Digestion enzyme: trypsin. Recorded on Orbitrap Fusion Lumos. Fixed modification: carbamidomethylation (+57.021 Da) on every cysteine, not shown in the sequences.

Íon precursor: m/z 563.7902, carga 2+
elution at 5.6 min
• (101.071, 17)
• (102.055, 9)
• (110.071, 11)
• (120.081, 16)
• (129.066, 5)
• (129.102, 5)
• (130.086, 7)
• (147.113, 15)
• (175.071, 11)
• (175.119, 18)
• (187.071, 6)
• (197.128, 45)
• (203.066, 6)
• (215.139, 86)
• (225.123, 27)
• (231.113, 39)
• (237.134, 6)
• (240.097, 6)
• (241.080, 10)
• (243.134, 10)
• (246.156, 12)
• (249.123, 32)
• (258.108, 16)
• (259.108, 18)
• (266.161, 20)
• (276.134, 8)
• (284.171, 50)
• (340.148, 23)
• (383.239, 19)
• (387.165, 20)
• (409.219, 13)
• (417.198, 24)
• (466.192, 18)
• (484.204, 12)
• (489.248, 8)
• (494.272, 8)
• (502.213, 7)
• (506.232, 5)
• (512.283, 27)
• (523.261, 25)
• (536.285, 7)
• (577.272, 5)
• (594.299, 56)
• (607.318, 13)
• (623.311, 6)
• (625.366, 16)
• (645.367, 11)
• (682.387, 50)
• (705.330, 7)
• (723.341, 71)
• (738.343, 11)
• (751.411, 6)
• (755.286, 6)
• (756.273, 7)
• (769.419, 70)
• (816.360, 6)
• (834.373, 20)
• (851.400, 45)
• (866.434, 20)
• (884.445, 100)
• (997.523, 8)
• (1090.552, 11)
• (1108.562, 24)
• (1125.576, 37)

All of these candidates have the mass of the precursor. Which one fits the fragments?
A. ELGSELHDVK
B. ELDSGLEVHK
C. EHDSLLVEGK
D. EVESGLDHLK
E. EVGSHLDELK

Answer: B
How many b and y ions does each candidate match? 4 for A, 11 for B, 2 for C, 7 for D and 4 for E.

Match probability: 99%
Peak labels: 884.445 is y8 | 215.139 is a2 | 769.419 is y7 | 682.387 is y6 | 284.171 is y2 | 225.123 is b2-H2O | 512.283 is y4 | 340.148 is b3-H2O | 266.161 is y2-H2O | 866.434 is y8-H2O | 383.239 is y3 | 625.366 is y5 | 147.113 is y1 | 484.204 is b5-H2O | 175.071 is internal-DS-CO | 110.071 is H immonium | 243.134 is b2 | 102.055 is a1 | 494.272 is y4-H2O | 997.523 is y9 | 130.086 is y1-NH3 | 502.213 is b5 | 237.134 is internal-VH | 751.411 is y7-H2O | 203.066 is internal-DS | 129.102 is y1-H2O
Further peaks fit a co-eluting peptide: EFQEANYAR, charge 2, m/z 564.26; its peaks: 175.119 is y1 | 246.156 is y2 | 409.219 is y3 | 523.261 is y4 | 594.299 is y5 | 723.341 is y6 | 851.400 is y7